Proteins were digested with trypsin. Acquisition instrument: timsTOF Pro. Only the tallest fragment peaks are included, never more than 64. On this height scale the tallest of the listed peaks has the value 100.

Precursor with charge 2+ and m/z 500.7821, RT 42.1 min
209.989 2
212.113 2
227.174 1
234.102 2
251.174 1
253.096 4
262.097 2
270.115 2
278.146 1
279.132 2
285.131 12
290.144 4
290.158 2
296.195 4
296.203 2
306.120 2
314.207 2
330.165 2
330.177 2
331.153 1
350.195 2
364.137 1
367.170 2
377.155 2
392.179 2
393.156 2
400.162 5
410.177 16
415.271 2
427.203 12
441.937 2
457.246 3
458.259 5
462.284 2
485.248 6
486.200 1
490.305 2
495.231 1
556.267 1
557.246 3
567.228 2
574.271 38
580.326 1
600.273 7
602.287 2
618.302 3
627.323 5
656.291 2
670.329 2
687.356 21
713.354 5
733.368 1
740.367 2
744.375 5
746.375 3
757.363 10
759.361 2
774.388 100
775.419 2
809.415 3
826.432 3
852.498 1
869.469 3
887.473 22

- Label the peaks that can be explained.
  b(2) 227.174
internal FH 285.131
y(2) 290.144
b(3)-H2O 296.195
b(3) 314.207
internal FHD 400.162
y(3)-NH3 410.177
y(3) 427.203
internal SLFH 485.248
y(4)-H2O 556.267
y(4)-NH3 557.246
y(4) 574.271
y(5)-NH3 670.329
y(5) 687.356
y(6)-NH3 757.363
y(6) 774.388
y(7)-H2O 869.469
y(7) 887.473

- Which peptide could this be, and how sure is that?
  LLSLFHDR (0.99)

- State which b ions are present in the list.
  b2 and b3.

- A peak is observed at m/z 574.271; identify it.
  The peak at m/z 574.271 belongs to y(4), i.e. the last 4 residues (FHDR), charge 1+.

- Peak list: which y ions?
  y2, y3, y4, y5, y6 and y7.

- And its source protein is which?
  Serpin domain-containing protein (A0A8C7VM66, Oncorhynchus mykiss), residues 204 to 211; it is shared, with other genes numbering 3.